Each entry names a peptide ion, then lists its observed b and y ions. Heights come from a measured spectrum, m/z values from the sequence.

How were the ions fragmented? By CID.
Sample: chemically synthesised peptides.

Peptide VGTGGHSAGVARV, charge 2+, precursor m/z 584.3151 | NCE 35
(255.13 1) [b6++];(258.14 1) [b3];(274.19 4) [y2];(315.17 1) [b4];(330.20 1) [y7++];(334.16 1) [b8++];(345.22 16) [y3];(372.19 1) [b5];
(398.72 18) [y8++];(412.21 1) [b10++];(427.24 4) [y9++];(444.29 5) [y4];(447.73 5) [b11++];(455.75 20) [y10++];(501.31 33) [y5];(506.27 52) [y11++];
(509.25 25) [b6];(525.78 66) [b12++];(534.78 100) [y12++];(572.35 29) [y6];(596.28 5) [b7];(659.38 69) [y7];(667.32 10) [b8];(724.34 4) [b9];
(796.44 20) [y8];(823.41 12) [b10];(853.46 11) [y9];(894.44 5) [b11];(910.49 10) [y10];(1011.53 2) [y11];(1050.54 1) [b12];(1068.55 1) [y12]

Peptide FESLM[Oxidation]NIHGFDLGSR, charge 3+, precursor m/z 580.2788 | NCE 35
(175.12 1) [y1];(216.63 1) [y4++];(262.15 1) [y2];(274.15 1) [y5++];(277.12 11) [b2];(319.17 1) [y3];(364.15 2) [b3];(376.19 1) [y7++];
(432.26 4) [y4];(444.72 2) [y8++];(477.23 1) [b4];(494.73 1) [b8++];(501.26 1) [y9++];(523.24 4) [b9++];(547.28 3) [y5];(558.28 6) [y10++];
(596.78 1) [b10++];(624.27 1) [b5];(631.80 9) [y11++];(654.29 3) [b11++];(688.34 8) [y12++];(694.35 1) [y6];(710.83 1) [b12++];(731.86 100) [y13++];
(738.31 1) [b6];(739.34 1) [b13++];(751.37 2) [y7];(782.86 1) [b14++];(796.38 8) [y14++];(851.40 1) [b7];(888.43 1) [y8];(988.46 1) [b8];
(1001.52 1) [y9];(1045.48 1) [b9];(1115.56 1) [y10];(1192.55 1) [b10]

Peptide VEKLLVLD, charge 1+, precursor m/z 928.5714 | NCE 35
(346.20 1) [y3];(357.21 3) [b3];(459.28 1) [y4];(470.30 14) [b4];(572.37 2) [y5];(583.38 26) [b5];(682.45 88) [b6];(700.46 8) [y6];
(795.53 100) [b7];(829.50 1) [y7]

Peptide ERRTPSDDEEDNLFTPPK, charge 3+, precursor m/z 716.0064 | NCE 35
(221.63 1) [b3++];(221.64 1) [y4++];(244.17 12) [y2];(272.15 2) [b4++];(286.15 2) [b2];(295.17 1) [y5++];(341.22 66) [y3];(351.71 1) [y6++];
(364.20 3) [b6++];(421.71 69) [b7++];(442.25 12) [b3];(442.27 12) [y4];(479.22 46) [b8++];(543.30 9) [b4];(543.74 9) [b9++];(589.33 5) [y5];
(595.29 6) [y10++];(608.27 15) [b10++];(640.35 5) [b5];(665.78 71) [b11++];(702.42 12) [y6];(710.32 20) [y12++];(722.80 9) [b12++];(727.38 2) [b6];
(779.34 23) [b13++];(802.36 4) [y14++];(816.46 26) [y7];(842.41 8) [b7];(852.88 40) [b14++];(852.88 40) [y15++];(903.40 100) [b15++];(930.93 8) [y16++];
(931.49 10) [y8];(957.44 5) [b8];(1000.45 8) [b17++];(1060.53 6) [y9];(1086.48 2) [b9];(1189.57 18) [y10];(1215.52 1) [b10];(1304.60 22) [y11];
(1330.55 1) [b11];(1603.71 1) [y14];(1704.75 1) [b14];(1704.76 1) [y15]

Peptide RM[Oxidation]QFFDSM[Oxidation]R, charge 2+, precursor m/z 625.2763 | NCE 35
(175.12 1) [y1];(304.14 1) [b2];(322.15 1) [y2];(409.19 81) [y3];(421.19 1) [b6++];(432.20 1) [b3];(464.70 1) [b7++];(524.21 2) [y4];
(538.22 1) [b8++];(671.28 1) [y5];(726.34 4) [b5];(818.35 1) [y6];(841.37 100) [b6];(928.40 3) [b7];(946.41 1) [y7];(1075.43 4) [b8];
(1093.44 3) [y8]